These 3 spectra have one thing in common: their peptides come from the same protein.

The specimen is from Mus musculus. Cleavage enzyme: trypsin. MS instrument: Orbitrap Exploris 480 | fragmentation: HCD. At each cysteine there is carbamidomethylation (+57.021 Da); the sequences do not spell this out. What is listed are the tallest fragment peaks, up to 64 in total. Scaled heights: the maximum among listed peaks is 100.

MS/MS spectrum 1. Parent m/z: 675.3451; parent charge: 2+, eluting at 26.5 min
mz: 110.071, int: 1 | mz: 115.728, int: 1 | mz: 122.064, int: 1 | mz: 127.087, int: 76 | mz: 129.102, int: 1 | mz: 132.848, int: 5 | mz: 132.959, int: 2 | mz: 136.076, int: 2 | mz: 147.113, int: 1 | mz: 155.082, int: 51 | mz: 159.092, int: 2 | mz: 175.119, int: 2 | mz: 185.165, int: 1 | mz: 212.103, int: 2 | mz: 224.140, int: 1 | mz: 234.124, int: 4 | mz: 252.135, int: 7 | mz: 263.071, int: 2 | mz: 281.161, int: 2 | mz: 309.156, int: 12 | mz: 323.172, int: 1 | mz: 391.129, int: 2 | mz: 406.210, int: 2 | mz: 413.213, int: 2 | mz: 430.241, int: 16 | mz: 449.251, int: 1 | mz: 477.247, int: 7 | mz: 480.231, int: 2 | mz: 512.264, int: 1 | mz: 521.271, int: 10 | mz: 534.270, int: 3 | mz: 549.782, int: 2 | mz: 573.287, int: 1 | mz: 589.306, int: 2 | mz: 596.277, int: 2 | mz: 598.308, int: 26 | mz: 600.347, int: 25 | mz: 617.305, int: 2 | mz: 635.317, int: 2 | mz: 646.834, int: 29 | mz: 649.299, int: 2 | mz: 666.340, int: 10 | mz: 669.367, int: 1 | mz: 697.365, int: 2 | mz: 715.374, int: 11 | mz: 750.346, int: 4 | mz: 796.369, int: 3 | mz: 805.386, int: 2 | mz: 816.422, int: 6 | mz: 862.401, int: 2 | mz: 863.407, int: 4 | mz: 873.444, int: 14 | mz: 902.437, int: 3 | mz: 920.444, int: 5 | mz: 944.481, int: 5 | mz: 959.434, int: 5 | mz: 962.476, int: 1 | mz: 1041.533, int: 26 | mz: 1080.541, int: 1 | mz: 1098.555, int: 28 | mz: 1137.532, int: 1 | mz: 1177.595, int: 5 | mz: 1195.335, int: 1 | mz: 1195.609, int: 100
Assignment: GPPGPAGTN(deam)GIPGTR, secure, 99%
Fragment matches: 175.119 y1; 430.241 y4; 600.347 y6; 715.374 y7; 816.422 y8; 873.444 y9; 944.481 y10; 1041.533 y11; 521.271 y11^2+; 1098.555 y12; 549.782 y12^2+; 1195.609 y13; 598.308 y13^2+; 646.834 y14^2+; 155.082 b2; 252.135 b3; 309.156 b4; 406.210 b5; 477.247 b6; 534.270 b7; 635.317 b8; 750.346 b9; 920.444 b11; 413.213 y4-NH3; 697.365 y7-H2O; 512.264 y11-H2O^2+; 1080.541 y12-H2O; 1177.595 y13-H2O; 589.306 y13-H2O^2+; 234.124 b3-H2O; 617.305 b8-H2O; 902.437 b11-H2O; 127.087 a2; 224.140 a3; 281.161 a4; 449.251 a6; 666.340 precursor-H2O^2+; 323.172 int. PGPA

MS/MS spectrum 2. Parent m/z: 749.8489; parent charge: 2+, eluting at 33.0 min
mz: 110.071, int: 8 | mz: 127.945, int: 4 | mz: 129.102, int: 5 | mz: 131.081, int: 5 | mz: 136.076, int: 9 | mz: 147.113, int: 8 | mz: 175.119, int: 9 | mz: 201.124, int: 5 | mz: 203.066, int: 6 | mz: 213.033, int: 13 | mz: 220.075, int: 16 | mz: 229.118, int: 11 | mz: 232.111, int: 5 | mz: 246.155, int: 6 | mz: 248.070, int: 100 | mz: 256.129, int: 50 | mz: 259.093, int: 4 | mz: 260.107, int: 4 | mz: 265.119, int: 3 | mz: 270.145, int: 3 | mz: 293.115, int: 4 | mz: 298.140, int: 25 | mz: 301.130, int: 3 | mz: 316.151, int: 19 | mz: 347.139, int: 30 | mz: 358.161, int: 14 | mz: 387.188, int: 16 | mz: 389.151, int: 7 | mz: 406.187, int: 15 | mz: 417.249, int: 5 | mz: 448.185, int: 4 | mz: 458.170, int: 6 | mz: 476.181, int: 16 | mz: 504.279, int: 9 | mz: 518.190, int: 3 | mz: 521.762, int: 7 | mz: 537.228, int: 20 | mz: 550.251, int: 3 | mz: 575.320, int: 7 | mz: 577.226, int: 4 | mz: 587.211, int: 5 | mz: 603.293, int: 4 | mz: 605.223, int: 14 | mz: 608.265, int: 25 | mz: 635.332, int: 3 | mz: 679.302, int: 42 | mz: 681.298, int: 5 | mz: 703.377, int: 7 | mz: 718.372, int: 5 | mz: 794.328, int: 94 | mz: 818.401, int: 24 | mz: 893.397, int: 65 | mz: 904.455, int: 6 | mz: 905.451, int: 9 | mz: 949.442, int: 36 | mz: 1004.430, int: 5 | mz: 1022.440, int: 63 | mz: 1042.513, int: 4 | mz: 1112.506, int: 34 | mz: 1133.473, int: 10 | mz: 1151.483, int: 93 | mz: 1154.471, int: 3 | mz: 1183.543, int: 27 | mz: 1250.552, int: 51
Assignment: N(deam)SIAYMDQASGNVK, secure, 98%
Fragment matches: 147.113 y1; 417.249 y4; 504.279 y5; 575.320 y6; 703.377 y7; 818.401 y8; 949.442 y9; 1112.506 y10; 1183.543 y11; 203.066 b2; 316.151 b3; 387.188 b4; 550.251 b5; 681.298 b6; 129.102 y1-H2O; 298.140 b3-H2O; 136.076 immonium Y

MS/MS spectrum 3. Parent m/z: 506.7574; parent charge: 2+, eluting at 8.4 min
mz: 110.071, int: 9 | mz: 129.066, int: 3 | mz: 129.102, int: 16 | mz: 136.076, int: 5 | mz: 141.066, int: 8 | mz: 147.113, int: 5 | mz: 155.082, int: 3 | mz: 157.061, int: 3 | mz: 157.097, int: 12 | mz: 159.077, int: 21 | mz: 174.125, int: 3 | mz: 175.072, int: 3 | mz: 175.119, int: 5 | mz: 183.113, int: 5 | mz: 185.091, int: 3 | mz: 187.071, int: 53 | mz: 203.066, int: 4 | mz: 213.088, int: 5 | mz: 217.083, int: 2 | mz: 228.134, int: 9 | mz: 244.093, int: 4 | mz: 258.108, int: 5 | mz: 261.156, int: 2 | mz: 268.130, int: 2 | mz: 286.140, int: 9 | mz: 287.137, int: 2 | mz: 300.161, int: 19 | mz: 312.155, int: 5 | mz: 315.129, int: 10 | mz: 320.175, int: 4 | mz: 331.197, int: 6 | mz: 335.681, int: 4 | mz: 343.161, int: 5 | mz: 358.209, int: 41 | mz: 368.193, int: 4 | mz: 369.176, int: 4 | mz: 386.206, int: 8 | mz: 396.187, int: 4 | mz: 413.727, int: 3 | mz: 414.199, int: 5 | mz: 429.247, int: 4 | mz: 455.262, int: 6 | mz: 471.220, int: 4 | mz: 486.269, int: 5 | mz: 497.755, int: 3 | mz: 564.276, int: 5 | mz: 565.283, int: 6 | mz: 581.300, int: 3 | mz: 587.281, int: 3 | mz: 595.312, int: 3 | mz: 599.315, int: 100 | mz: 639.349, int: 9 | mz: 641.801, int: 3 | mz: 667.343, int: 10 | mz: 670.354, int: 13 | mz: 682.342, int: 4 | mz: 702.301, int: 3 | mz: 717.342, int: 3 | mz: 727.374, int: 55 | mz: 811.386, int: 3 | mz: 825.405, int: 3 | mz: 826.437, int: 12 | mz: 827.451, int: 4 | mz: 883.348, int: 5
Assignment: GEVGAP(ox)GAPGGK, probable, 90%
Fragment matches: 147.113 y1; 261.156 y3; 358.209 y4; 429.247 y5; 486.269 y6; 599.315 y7; 300.161 y7^2+; 670.354 y8; 335.681 y8^2+; 727.374 y9; 826.437 y10; 413.727 y10^2+; 187.071 b2; 286.140 b3; 343.161 b4; 414.199 b5; 129.102 y1-H2O; 268.130 b3-H2O; 396.187 b5-H2O; 159.077 a2; 386.206 a5; 497.755 precursor-H2O^2+; 129.066 int. GA; 155.082 int. PG; 157.097 int. VG; 185.091 int. AP(ox); 228.134 int. VGA

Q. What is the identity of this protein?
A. Collagen alpha-1(III) chain (Col3a1, P08121).

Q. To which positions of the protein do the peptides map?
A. GPPGPAGTNGIPGTR (413-427), GEVGAPGAPGGK (662-673), NSIAYMDQASGNVK (1372-1385).

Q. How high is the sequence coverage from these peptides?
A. 41 of 1464 residues; coverage 3%.